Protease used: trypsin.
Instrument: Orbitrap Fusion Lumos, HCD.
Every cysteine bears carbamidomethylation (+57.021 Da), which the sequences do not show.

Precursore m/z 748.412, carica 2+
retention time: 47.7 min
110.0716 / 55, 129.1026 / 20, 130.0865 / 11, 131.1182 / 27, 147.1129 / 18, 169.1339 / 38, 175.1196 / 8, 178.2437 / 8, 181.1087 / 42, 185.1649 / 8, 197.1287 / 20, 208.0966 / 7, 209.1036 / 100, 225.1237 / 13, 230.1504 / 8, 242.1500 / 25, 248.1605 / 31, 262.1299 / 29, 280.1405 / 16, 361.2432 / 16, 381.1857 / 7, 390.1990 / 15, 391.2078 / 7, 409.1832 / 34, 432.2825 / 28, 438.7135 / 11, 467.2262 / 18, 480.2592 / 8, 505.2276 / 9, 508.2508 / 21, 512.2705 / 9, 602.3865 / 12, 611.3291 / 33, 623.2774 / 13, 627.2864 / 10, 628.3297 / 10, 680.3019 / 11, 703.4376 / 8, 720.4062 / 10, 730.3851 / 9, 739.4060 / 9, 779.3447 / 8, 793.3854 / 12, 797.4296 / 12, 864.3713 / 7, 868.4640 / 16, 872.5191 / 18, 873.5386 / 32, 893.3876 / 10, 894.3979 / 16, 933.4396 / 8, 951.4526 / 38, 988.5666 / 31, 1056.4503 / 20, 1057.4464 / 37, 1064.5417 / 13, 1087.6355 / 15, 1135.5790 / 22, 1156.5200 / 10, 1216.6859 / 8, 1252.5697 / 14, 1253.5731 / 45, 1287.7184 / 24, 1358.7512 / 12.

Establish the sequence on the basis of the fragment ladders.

The precursor sits at m/z 748.412 with charge 2+, so the neutral mass is 1494.809 Da.

y series, C-terminal end first, starting from the mass of water plus a proton (19.018):
y1 147.1129: +128.0951 = K
y2 248.1605: +101.0476 = T
y3 361.2432: +113.0827 = L/I
y4 432.2825: +71.0393 = A
y6 602.3865: +170.1040 = possibly A + V, or G + L/I
y7 703.4376: +101.0511 = T
y9 873.5386: +170.1010 = possibly A + V, or G + L/I
y10 988.5666: +115.0280 = perhaps D
y11 1087.6355: +99.0689 = V
y12 1216.6859: +129.0504 = E
y13 1287.7184: +71.0325 = A
y14 1358.7512: +71.0328 = A
Subtracting the last y ion from MH+: 137.07 = H

From the N-terminus, the b series, with one proton (1.007) as its origin:
b2 209.1036: +208.0963 = possibly A + H
b3 280.1405: +71.0369 = A
b4 409.1832: +129.0427 = E
b5 508.2508: +99.0676 = V
b6 623.2774: +115.0266 = perhaps D
b7 680.3019: +57.0245 = G
b8 793.3854: +113.0835 = L/I
b10 951.4526: +158.0672 = possibly A + S, or G + T
b11 1064.5417: +113.0891 = L/I
b12 1135.5790: +71.0373 = A
From: last b ion; to: whole peptide (MH+ - H2O); difference: 342.23 = an unresolved gap

From b 951.4526, y 602.3865 and the neutral mass: 57.02 = G

From these steps alone: HAAEV[gap 115.0266]GLTGLALTK. L stands for leucine or isoleucine, which have the same mass.

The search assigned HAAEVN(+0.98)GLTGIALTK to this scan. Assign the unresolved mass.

N(+0.98) accounts for the 115.0266 gap (calc. 115.027).
The whole peptide comes to 1494.804 Da, against 1494.809 measured.

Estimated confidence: very high
Assignments:
mz,ion
209.1036,b2
110.0716,immonium H
181.1087,a2
951.4526,b10
409.1832,b4
873.5386,y9
988.5666,y10
248.1605,y2
262.1299,b3-H2O
432.2825,y4
242.1500,internal GIA
1287.7184,y13
1135.5790,b12
508.2508,b5
129.1026,y1-H2O
147.1129,y1
467.2262,b10-H2O++
361.2432,y3
280.1405,b3
1087.6355,y11
623.2774,b6
1064.5417,b11
602.3865,y6
1358.7512,y14
793.3854,b8
438.7135,b9-H2O++
680.3019,b7
130.0865,y1-NH3
739.4060,parent-H2O++
703.4376,y7
230.1504,y2-H2O
480.2592,a5
933.4396,b10-H2O
1216.6859,y12
381.1857,a4